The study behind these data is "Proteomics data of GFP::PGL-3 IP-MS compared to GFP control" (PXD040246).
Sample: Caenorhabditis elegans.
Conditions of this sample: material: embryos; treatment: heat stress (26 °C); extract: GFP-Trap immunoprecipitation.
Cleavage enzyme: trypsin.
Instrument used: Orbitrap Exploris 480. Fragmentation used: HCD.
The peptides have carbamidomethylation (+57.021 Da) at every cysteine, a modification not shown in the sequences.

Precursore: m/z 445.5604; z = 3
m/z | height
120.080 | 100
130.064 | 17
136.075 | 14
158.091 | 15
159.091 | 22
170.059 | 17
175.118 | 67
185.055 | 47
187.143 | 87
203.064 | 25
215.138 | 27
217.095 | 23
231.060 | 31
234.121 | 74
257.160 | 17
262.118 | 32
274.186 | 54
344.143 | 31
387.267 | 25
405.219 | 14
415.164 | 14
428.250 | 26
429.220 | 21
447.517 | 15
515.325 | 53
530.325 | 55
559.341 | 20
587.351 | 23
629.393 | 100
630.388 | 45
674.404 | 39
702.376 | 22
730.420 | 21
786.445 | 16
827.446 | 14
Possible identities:
1. DDLFNTNAGIVR [0.99]
Modifications: none | Calculated mass: 1333.6626 Da | From protein: Malate dehydrogenase, mitochondrial (mdh-2, O02640) | Organism: Caenorhabditis elegans | Measured neutral mass: 1333.659 Da | Order taken from the database: F4-N5, T6-N7, A8-G9
Ions assigned:
120.080: imm. F
158.091: y1-NH3
175.118: y1
203.064: a2
231.060: b2
257.160: y2-NH3
274.186: y2
344.143: b3
387.267: y3
515.325: y5
730.420: y7